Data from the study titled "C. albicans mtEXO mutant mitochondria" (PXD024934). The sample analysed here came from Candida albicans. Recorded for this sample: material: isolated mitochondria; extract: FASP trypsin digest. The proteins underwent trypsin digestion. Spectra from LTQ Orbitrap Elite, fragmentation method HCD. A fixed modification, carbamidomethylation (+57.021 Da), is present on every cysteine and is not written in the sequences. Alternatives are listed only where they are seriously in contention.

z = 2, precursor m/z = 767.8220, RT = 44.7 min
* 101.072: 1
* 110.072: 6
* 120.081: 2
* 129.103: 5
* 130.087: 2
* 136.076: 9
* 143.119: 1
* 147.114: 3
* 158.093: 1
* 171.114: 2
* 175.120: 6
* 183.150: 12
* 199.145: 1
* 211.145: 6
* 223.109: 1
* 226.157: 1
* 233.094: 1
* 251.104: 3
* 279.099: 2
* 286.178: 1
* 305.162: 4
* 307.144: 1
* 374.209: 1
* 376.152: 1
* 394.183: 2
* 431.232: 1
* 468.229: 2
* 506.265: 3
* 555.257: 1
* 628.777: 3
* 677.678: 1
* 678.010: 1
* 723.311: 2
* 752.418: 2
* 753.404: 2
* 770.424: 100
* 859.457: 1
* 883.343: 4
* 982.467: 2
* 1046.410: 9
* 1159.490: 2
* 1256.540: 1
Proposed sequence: YDPIYCSNQSCK
How sure: near certain
Modified residues: only the fixed ones
Formula: C64H95N17O23S2
Precursor error: +4.3 ppm
Explained intensity: 24%
Source protein: Protein transport protein SEC23 (SEC23, Q5A455)
Residues: 51-62
Taxon: Candida albicans
Precursor neutral mass: 1533.629 Da
Specificity: one end was not made by the enzyme
Stretches of unproven order: Y1-D2, S7-Q9
Fragment ions:
ion	m/z
imm Q	101.072
y1-H2O	129.103
y1-NH3	130.087
imm Y	136.076
y1	147.114
a2	251.104
b2	279.099
y2	307.144
int(PIY)	374.209
b3	376.152
y3	394.183
y10^2+	628.777
y6	723.311
y7	883.343
y8	1046.410
y9	1159.490
y10	1256.540